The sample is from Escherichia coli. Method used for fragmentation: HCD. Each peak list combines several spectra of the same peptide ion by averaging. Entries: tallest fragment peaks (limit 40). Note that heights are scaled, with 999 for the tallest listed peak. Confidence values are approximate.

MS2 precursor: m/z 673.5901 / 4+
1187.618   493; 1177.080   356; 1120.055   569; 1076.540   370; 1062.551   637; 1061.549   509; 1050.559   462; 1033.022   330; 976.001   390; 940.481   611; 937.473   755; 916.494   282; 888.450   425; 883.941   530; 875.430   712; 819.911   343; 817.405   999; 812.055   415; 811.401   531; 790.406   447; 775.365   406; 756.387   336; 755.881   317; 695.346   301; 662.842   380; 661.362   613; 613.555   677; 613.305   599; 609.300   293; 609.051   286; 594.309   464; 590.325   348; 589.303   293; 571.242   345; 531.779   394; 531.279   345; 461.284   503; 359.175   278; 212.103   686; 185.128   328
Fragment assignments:
mz,ion
461.284,y4
590.325,y5
661.362,y6
790.406,y7
937.473,y8
1050.559,y9
1187.618,y10
594.309,y10++
662.842,y11++
755.881,y12++
819.911,y13++
883.941,y14++
940.481,y15++
976.001,y16++
1033.022,y17++
1076.540,y18++
1120.055,y19++
1177.080,y20++
817.405,y21+++
613.305,y21++++
811.401,y13-NH3++
875.430,y14-NH3++
609.300,b7-H2O
185.128,int. AL
212.103,int. PN
571.242,int. PNSSNA
613.555,y21++++ M+1
756.387,y12++ M+1
Plausible peptides:
1. AGLPNSSNALQQWHHLFEAEGTKR, probability 0.99
Mods: none
Formula: C118H179N37O36
Monoisotopic mass: 2690.3313 Da
Share of listed intensity explained: 75%
Bond coverage: 18 of 23
Protein's organism: Escherichia coli
Residues whose order the peaks leave open: A1-L3, G21-R24